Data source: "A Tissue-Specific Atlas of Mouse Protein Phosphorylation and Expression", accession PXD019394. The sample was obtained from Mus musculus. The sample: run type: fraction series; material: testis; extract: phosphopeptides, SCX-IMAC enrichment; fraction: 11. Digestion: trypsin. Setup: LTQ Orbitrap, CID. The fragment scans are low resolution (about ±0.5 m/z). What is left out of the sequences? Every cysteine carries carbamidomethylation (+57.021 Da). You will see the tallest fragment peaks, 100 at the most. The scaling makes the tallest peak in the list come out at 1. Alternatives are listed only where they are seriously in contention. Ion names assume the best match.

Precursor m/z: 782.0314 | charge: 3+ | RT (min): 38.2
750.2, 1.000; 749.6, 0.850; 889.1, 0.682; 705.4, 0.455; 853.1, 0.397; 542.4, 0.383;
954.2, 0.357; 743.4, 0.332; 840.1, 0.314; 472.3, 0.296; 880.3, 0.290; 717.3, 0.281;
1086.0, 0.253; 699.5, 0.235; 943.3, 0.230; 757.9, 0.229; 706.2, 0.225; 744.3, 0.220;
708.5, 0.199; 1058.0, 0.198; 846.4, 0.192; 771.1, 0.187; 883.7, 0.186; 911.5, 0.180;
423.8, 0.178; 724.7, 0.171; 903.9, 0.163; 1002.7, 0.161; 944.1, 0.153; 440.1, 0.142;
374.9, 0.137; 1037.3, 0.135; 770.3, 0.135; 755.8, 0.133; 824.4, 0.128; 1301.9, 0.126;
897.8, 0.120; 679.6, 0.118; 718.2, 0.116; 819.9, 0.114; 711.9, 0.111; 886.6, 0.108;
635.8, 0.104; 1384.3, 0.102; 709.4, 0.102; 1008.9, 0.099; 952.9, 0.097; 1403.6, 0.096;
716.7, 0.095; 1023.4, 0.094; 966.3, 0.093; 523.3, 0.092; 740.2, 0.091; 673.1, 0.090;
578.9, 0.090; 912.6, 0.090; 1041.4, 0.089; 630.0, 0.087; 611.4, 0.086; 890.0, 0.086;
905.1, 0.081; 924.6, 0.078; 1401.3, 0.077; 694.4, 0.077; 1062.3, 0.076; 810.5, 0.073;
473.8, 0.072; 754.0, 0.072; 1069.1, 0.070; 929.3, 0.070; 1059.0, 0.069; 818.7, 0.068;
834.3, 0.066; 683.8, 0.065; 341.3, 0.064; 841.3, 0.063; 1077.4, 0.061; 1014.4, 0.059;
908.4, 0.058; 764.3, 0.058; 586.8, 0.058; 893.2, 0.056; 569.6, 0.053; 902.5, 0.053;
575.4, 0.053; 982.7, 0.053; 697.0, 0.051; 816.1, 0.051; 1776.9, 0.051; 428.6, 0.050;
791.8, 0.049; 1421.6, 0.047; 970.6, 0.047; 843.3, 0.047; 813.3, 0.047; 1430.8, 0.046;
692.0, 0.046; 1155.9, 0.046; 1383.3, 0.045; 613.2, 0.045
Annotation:
* 341.3 = b3
* 374.9 = y7-H3PO4²⁺
* 472.3 = y8²⁺
* 473.8 = y9-H3PO4²⁺
* 542.4 = y5
* 611.4 = y6-H3PO4
* 635.8 = y16³⁺
* 708.5 = y12-H2O²⁺
* 717.3 = y12²⁺
* 749.6 = parent-H3PO4³⁺
* 750.2 = b13²⁺
* 818.7 = b14²⁺
* 840.1 = y15-H3PO4²⁺ or y14²⁺
* 846.4 = y7
* 853.1 = b15-H3PO4²⁺
* 889.1 = y15²⁺
* 903.9 = y16-H3PO4²⁺
* 911.5 = b8
* 912.6 = b8 M+1
* 943.3 = y8
* 944.1 = y8 M+1
* 952.9 = y16²⁺
* 1002.7 = y17²⁺
* 1086.0 = b19²⁺
* 1776.9 = y15
Suggested sequence: VLQVKPMDMEETPHS(ph)PQAAR [99%]
Precursor error: -1.2 ppm
Backbone bonds with an ion: 9 of 19
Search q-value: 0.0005
Protein match: RNA-binding protein 33 (Rbm33, Q9CXK9)
Protein's organism: Mus musculus
Measured neutral mass: 2343.072 Da
Residues the ladder does not order: V1-Q3, P6-D8, M9-T12, P16-A19